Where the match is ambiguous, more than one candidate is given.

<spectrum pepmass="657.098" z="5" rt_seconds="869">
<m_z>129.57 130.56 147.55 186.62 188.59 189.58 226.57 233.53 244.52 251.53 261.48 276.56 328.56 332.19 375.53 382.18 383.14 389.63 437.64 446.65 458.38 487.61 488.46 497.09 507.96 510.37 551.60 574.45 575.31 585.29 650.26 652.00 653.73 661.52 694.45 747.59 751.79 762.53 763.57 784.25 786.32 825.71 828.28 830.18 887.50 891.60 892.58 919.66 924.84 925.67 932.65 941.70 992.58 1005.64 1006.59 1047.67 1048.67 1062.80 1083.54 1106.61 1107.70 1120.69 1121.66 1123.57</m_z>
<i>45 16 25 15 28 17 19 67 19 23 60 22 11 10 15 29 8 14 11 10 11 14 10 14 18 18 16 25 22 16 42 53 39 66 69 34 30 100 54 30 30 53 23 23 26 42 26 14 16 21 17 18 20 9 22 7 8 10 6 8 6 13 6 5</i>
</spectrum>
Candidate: MENC(+31.99)LGDSRHEAEKPETSENTETSGKIEK - fair, 80%
Precursor neutral mass: 3280.454 Da
Fragment assignments: 574.45 is y5, 661.52 is y6 +S, 762.53 is y7 +T, 891.60 is y8 +E, 992.58 is y9 +T, 497.09 is y9^2, 1106.61 is y10 +N, 825.71 is y15^2, 830.18 is y22^3, 887.50 is y24^3 +GD, 510.37 is b4, 653.73 is prec-18^5, 763.57 is y7 iso1, 892.58 is y8 iso1, 1107.70 is y10 iso1

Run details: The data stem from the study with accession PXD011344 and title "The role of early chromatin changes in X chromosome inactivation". The specimen is from Mus musculus. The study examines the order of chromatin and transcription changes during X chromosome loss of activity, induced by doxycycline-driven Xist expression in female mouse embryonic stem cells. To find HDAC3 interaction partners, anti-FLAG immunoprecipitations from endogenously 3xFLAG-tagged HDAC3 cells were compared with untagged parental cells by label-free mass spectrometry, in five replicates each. Conditions of this sample: strain: TX1072 female embryonic stem cell line or derived clone; material: embryonic stem cell nuclear extract; extract: anti-FLAG immunoprecipitation, on-bead digest. Proteolysis was carried out with trypsin. Fragment spectra were generated by HCD and measured on Orbitrap Fusion. Low-resolution MS/MS; allow 0.5 m/z on fragment masses.